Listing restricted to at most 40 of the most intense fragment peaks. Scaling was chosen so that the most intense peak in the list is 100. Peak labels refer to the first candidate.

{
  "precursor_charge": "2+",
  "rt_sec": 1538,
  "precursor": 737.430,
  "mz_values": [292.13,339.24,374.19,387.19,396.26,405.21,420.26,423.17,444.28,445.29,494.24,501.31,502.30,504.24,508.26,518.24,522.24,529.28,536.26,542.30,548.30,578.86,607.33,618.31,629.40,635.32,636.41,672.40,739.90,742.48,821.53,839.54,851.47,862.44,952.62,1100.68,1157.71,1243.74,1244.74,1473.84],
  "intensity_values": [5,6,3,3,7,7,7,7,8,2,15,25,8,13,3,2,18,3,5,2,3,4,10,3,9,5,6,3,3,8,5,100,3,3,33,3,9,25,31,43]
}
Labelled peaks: internal-SGF at 292.13, internal-PLK[+57.0215] at 396.26, internal-SGFI at 405.21, y4 at 444.28, a5 at 494.24, b5 at 522.24, y10^2+ at 578.86, a6 at 607.33, y5 at 629.40, b6 at 635.32, y6 at 742.48, y7-H2O at 821.53, y7 at 839.54, y8 at 952.62, y11 at 1243.74, y11 isotope at 1244.74, precursor at 1473.84
Interpretation: MVSGFIPLK[+57.0215]PTVK, 65%; MVSGFIPLKPTVK[+57.0215], 5%
The doubt is over which residue is modified.
Neutral mass: 1472.845 Da

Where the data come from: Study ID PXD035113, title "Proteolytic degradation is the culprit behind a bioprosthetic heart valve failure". In terms of species, the sample is from Homo sapiens. Protein cleavage by trypsin. Instrument used: maXis.